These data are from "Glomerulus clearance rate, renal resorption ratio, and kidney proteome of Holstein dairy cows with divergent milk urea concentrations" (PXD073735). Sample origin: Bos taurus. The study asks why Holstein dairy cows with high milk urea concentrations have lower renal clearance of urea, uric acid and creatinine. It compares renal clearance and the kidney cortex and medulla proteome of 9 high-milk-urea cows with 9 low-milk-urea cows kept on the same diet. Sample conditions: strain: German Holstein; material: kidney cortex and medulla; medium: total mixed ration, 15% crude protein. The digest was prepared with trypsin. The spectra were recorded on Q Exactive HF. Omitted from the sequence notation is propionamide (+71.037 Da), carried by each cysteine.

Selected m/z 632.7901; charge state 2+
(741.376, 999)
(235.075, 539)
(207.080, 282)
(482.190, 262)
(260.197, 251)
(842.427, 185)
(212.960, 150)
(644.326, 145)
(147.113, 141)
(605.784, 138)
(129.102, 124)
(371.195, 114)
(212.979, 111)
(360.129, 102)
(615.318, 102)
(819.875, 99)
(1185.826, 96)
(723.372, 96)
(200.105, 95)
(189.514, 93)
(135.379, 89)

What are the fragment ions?
ion	m/z
y(1) +K	147.11
y(2) +I	260.20
y(6)	644.33
y(7) +P	741.38
y(7) 2+	371.20
y(8) +T	842.43
b(2) +M[+15.9949]S	235.08
y(1)-H2O	129.10
y(7)-H2O	723.37
a(2)	207.08
internal-PPGDD	482.19

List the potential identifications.
M[+15.9949]SSTTPPGDDIK - 0.99

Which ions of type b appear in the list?
b2.

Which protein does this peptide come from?
Dedicator of cytokinesis 5 (DOCK5, A0A3Q1MC59), residues 1408 to 1419.

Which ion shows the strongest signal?
m/z 741.376 is identified as y(7), representing the last 7 residues (PPGDDIK), charge 1+.